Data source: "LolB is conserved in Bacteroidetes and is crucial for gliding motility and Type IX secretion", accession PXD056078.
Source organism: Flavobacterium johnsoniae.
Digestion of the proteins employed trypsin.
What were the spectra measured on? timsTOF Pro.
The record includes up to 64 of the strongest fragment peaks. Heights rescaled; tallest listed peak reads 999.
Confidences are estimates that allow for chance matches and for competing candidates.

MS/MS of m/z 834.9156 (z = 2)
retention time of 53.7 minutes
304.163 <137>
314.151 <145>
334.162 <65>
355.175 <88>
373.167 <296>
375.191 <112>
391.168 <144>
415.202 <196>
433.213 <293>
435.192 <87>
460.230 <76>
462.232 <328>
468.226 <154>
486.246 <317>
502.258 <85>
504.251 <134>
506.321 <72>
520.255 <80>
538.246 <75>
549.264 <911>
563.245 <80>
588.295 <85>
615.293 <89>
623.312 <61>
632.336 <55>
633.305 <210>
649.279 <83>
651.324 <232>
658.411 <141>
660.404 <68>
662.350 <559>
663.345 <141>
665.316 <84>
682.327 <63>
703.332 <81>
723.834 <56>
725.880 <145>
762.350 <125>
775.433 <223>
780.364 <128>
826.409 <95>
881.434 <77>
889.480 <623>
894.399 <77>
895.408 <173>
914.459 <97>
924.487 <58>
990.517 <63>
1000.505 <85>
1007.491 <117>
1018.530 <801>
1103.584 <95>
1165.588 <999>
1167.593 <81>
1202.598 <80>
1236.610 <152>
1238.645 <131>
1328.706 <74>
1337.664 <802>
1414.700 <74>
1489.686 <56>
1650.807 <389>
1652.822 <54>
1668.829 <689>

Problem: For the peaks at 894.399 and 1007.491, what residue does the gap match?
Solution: Gap 113.092: leucine or isoleucine (L/I), residue mass 113.084.

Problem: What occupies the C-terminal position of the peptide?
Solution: Arginine (R).

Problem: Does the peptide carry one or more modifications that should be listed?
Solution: Modifications to report: none.

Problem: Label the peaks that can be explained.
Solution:
304.163,y2
314.151,b3-H2O
415.202,b4-H2O
433.213,b4
462.232,y4
504.251,b5
549.264,y5
633.305,b6-H2O
651.324,b6
662.350,y6
725.880,y13++
762.350,b7-H2O
775.433,y7
780.364,b7
826.409,precursor-NH3++
889.480,y8
894.399,b8
1000.505,y9-H2O
1007.491,b9
1165.588,y10
1337.664,y12
1668.829,precursor

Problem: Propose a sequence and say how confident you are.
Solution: MSITAFENLISSAER
Posterior probability: 99%
Lower-ranked matches: none

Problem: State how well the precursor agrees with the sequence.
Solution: The theoretical value, m/z 834.9167, yields a relative error of -1.3 ppm.

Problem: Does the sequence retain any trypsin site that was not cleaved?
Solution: None present.